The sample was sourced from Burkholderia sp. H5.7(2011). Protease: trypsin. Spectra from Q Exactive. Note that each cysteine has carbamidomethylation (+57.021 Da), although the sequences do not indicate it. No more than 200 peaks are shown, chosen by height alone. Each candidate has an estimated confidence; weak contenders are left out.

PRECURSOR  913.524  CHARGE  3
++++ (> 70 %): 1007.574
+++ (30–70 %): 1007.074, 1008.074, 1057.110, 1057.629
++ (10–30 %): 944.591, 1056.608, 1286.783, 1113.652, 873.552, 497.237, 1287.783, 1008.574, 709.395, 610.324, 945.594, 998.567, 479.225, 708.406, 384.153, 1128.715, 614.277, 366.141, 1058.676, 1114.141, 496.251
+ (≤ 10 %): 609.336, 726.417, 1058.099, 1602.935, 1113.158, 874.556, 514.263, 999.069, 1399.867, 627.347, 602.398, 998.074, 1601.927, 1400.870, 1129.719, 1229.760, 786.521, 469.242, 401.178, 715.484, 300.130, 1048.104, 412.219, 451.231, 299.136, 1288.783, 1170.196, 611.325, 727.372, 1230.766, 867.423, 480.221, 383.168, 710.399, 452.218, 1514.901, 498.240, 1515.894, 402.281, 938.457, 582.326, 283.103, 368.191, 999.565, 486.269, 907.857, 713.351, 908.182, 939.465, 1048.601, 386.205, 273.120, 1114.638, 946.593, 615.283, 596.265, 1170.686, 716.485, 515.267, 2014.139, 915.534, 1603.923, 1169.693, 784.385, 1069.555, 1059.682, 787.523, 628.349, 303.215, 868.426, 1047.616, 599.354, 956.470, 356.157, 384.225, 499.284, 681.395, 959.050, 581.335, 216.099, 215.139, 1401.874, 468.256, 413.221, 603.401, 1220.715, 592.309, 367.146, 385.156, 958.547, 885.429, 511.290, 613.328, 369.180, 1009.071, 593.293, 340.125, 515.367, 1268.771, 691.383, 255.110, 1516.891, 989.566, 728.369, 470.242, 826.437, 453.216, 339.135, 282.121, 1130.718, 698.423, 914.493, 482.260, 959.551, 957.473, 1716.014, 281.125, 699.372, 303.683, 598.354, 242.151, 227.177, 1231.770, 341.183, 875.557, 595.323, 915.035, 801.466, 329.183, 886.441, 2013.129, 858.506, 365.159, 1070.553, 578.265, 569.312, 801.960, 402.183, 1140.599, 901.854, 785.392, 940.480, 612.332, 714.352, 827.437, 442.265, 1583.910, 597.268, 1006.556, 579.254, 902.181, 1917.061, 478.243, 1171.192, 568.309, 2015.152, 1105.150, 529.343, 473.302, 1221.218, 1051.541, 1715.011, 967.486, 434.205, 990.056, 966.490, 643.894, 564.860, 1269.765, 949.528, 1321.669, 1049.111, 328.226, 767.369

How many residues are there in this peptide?
27 residues long.

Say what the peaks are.
303.215 [y2], 402.281 [y3], 515.367 [y4], 602.398 [y5], 715.484 [y6], 786.521 [y7], 873.552 [y8], 944.591 [y9], 529.343 [y10++], 1128.715 [y11], 564.860 [y11++], 1229.760 [y12], 1286.783 [y13], 643.894 [y13++], 1399.867 [y14], 1514.901 [y15], 1601.927 [y16], 801.466 [y16++], 1715.011 [y17], 958.547 [y19++], 2013.129 [y20], 1007.074 [y20++], 1056.608 [y21++], 1113.158 [y22++], 1169.693 [y23++], 300.130 [b3], 401.178 [b4], 514.263 [b5], 627.347 [b6], 726.417 [b7], 1268.771 [y13-H2O], 1583.910 [y16-H2O], 998.074 [y20-H2O++], 998.567 [y20-NH3++], 1048.104 [y21-NH3++], 282.121 [b3-H2O], 283.103 [b3-NH3], 383.168 [b4-H2O], 384.153 [b4-NH3], 496.251 [b5-H2O], 497.237 [b5-NH3], 609.336 [b6-H2O], 610.324 [b6-NH3], 708.406 [b7-H2O], 709.395 [b7-NH3], 1321.669 [b13-H2O], 486.269 [a5], 599.354 [a6], 698.423 [a7], 215.139 [int TL], 216.099 [int NT], 227.177 [int LI], 255.110 [int GNT-H2O], 273.120 [int GNT], 281.125 [int PSN-H2O], 299.136 [int PSN], 328.226 [int TLI], 329.183 [int NTL], 386.205 [int GNTL], 412.219 [int PSNL], 442.265 [int NTLI], 614.277 [int PSNLSD], 385.156 [b4-NH3 M+1], 402.183 [b4 M+1], 413.221 [int PSNL M+1], 498.240 [b5-NH3 M+1], 515.267 [b5 M+1], 603.401 [y5 M+1], 611.325 [b6-NH3 M+1], 612.332 [b6-NH3 M+2], 615.283 [int PSNLSD M+1], 628.349 [b6 M+1], 710.399 [b7-NH3 M+1], 716.485 [y6 M+1], 787.523 [y7 M+1], 874.556 [y8 M+1], 875.557 [y8 M+2], 945.594 [y9 M+1], 946.593 [y9 M+2], 959.050 [y19++ M+1], 959.551 [y19++ M+2], 999.069 [y20-NH3++ M+1], 999.565 [y20-NH3++ M+2], 1007.574 [y20++ M+1], 1008.074 [y20++ M+2], 1008.574 [y20++ M+3], 1048.601 [y21-NH3++ M+1], 1049.111 [y21-NH3++ M+2], 1057.110 [y21++ M+1], 1113.652 [y22++ M+1], 1129.719 [y11 M+1], 1130.718 [y11 M+2], 1170.196 [y23++ M+1], 1230.766 [y12 M+1], 1231.770 [y12 M+2], 1269.765 [y13-H2O M+1], 1287.783 [y13 M+1], 1288.783 [y13 M+2], 1400.870 [y14 M+1], 1401.874 [y14 M+2], 1515.894 [y15 M+1], 1516.891 [y15 M+2], 1602.935 [y16 M+1], 1716.014 [y17 M+1], 2014.139 [y20 M+1], 2015.152 [y20 M+2]

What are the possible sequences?
QGNTLIVPSNLSDLGTAIASALSIVKR
P(correct): 99%
Next best: none found

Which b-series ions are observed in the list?
b3, b4, b5, b6 and b7.

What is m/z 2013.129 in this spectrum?
m/z 2013.129 is due to y20, that is, the last 20 residues (PSNLSDLGTAIASALSIVKR), charge 1+.

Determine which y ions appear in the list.
y2, y3, y4, y5, y6, y7, y8, y9, y10, y11, y12, y13, y14, y15, y16, y17, y19, y20, y21, y22 and y23.